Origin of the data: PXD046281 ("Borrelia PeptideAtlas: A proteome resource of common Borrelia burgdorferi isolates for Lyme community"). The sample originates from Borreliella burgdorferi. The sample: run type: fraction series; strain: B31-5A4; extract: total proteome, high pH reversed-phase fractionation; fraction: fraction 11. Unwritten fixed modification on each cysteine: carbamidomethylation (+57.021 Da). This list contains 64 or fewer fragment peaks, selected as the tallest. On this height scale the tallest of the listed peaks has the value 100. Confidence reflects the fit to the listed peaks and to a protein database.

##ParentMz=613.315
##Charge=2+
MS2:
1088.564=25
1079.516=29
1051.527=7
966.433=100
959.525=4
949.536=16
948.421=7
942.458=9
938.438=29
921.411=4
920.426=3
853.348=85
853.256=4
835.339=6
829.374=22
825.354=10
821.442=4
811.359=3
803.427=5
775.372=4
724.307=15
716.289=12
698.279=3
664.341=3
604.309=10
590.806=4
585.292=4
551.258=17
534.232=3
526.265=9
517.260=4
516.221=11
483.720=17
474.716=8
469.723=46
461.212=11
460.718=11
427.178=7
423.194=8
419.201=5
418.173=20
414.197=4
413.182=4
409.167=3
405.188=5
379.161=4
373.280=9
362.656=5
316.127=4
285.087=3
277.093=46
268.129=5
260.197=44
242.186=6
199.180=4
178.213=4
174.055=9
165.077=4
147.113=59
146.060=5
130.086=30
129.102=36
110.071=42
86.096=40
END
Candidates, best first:
1. EM[Oxidation]EYQRLLK, favoured, 65%
2. EM[Oxidation]EYRQLLK, outside chance, 30%
The order of two neighbouring residues is in doubt.
Neutral mass: 1224.615 Da
Labelled peaks (best match): L/I immonium = 86.096; y1-H2O = 129.102; y1-NH3 = 130.086; y1 = 147.113; y2-H2O = 242.186; y2 = 260.197; y3 = 373.280; b6-H2O++ = 418.173; b6++ = 427.178; b7-H2O++ = 474.716; b7++ = 483.720; precursor-H2O++ = 604.309; a6 = 825.354; b6-H2O = 835.339; b6 = 853.348; a7 = 938.438; b7-H2O = 948.421; y7 = 949.536; b7 = 966.433; a8 = 1051.527; b8 = 1079.516